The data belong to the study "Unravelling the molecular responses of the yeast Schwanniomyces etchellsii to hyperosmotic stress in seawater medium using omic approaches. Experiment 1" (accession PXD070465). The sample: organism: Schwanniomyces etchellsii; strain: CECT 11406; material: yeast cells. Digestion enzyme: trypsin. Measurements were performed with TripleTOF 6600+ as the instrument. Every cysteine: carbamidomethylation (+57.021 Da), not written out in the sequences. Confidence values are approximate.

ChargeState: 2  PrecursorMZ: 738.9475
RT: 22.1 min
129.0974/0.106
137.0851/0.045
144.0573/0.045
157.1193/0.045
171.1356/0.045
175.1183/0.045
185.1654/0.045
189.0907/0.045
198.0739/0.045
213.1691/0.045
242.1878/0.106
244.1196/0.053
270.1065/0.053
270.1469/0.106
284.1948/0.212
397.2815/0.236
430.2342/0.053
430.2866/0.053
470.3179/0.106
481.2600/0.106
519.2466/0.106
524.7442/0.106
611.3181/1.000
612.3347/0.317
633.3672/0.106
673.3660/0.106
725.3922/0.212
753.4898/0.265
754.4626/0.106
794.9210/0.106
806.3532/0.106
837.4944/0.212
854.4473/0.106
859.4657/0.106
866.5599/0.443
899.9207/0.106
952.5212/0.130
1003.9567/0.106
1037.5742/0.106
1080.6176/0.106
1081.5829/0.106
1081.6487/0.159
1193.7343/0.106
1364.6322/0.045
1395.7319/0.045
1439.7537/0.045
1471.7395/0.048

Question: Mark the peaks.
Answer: y1 = 175.1183, a2 = 185.1654, int(LK) = 242.1878, b3 = 284.1948, b4 = 397.2815, y5 = 611.3181, b7 = 753.4898, y7 = 837.4944, b8 = 866.5599, y8 = 952.5212, y9 = 1080.6176

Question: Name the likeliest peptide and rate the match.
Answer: LVALKDIIPPQNR, probability 99%

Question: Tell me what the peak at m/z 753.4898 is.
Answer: The ion b7 accounts for m/z 753.4898: the first 7 residues (LVALKDI), charge 1+.

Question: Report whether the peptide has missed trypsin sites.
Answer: 1: after K5.

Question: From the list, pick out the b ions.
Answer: b3, b4, b7 and b8.

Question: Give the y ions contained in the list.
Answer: y1, y5, y7, y8 and y9.